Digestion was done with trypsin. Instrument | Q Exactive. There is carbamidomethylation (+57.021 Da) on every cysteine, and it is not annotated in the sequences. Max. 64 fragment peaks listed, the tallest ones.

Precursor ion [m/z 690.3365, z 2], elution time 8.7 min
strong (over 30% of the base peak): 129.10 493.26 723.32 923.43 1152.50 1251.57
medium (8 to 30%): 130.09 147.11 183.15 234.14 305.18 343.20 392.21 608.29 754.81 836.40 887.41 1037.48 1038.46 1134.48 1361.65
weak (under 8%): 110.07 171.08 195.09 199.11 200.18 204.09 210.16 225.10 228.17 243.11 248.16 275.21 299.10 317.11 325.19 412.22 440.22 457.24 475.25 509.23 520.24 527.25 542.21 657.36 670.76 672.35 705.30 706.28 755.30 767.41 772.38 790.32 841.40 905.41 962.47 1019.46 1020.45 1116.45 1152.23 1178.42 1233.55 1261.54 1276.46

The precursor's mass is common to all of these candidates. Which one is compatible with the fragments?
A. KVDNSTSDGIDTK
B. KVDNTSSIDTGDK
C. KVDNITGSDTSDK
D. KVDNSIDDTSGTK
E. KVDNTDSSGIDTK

KVDNSIDDTSGTK, labeled D.

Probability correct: 0.99
Peak identities: 129.10 (y1-H2O), 130.09 (y1-NH3), 147.11 (y1), 200.18 (a2), 210.16 (b2-H2O), 228.17 (b2), 248.16 (y2), 299.10 (internal DNS-H2O), 305.18 (y3), 317.11 (internal DNS), 325.19 (b3-H2O), 343.20 (b3), 392.21 (y4), 440.22 (b4-NH3), 457.24 (b4), 475.25 (y5-H2O), 493.26 (y5), 527.25 (b5-NH3), 608.29 (y6), 657.36 (b6), 705.30 (y7-H2O), 706.28 (y7-NH3), 723.32 (y7), 772.38 (b7), 836.40 (y8), 887.41 (b8), 923.43 (y9), 1019.46 (y10-H2O), 1020.45 (y10-NH3), 1037.48 (y10), 1134.48 (y11-H2O), 1152.50 (y11), 1233.55 (b12), 1251.57 (y12)